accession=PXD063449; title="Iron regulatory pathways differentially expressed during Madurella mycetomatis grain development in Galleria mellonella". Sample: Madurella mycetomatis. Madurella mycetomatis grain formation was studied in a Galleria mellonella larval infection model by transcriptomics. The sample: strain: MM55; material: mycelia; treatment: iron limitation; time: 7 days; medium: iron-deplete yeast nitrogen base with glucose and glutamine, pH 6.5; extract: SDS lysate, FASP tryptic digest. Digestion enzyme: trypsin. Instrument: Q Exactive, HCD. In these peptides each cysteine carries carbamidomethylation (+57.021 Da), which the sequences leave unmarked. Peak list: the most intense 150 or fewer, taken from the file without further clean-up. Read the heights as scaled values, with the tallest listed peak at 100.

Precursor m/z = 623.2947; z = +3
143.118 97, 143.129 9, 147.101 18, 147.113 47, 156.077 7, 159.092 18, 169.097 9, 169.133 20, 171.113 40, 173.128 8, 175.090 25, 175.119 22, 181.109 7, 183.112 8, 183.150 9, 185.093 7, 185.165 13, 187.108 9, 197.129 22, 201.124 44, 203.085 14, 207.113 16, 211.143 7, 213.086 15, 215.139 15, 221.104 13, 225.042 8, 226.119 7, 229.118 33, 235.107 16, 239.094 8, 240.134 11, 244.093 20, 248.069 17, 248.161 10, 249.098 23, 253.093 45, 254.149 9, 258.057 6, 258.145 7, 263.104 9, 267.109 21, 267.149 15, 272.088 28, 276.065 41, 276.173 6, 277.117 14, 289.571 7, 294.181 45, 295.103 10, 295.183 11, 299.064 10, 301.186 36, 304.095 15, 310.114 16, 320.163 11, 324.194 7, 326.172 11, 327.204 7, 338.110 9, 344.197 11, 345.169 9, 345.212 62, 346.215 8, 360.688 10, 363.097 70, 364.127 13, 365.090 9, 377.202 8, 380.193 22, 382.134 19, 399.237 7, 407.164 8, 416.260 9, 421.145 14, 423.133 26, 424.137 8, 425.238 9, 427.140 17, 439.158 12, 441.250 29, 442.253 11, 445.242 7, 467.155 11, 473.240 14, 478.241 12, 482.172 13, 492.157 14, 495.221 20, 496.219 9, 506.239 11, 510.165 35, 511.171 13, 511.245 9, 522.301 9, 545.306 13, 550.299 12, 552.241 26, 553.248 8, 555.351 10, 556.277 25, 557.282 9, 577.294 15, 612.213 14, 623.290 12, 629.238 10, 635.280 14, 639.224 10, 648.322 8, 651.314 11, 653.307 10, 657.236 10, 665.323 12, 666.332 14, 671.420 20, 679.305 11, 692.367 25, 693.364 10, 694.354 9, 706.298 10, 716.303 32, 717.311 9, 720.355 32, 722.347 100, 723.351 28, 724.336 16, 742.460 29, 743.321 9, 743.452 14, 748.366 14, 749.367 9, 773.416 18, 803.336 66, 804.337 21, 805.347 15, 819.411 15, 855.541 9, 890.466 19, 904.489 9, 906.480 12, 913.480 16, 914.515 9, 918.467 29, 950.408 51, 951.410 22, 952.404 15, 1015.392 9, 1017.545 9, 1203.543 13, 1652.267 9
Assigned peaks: 147.113 y1, 294.181 y2, 441.250 y3, 556.277 y4, 716.303 y5, 803.336 y6, 950.408 y7, 1203.543 y10, 171.113 b2, 550.299 b5, 665.323 b6, 722.347 b7, 918.467 b9, 143.118 a2, 522.301 a5, 694.354 a7, 623.290 p+++, 254.149 GPV internal, 310.114 HDG internal, 344.197 PVF internal, 363.097 SCD internal, 364.127 EHD-H2O internal, 380.193 IEH internal, 382.134 EHD internal, 407.164 HDGP internal, 423.133 CDF internal, 439.158 EHDG internal, 495.221 IEHD internal, 510.165 FSCD internal, 295.183 y2 isotope, 424.137 CDF internal isotope, 442.253 y3 isotope, 511.171 FSCD internal isotope, 557.282 y4 isotope, 717.311 y5 isotope, 723.351 b7 isotope, 804.337 y6 isotope, 805.347 y6 2nd isotope, 951.410 y7 isotope
Plausible peptides:
#1 AVIEHDGPVFSCDFFK 99%
PTMs: only the fixed ones
Molecular formula: C86H122N20O25S
Calculated mass: 1866.8611 Da
Intensity explained: 39%
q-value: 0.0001
Protein: Nucleoporin GLE2 (MMYC01_209150, A0A175VRQ5)
Protein's organism: Madurella mycetomatis
Order taken from the database: A1-V2, I3-H5, P8-V9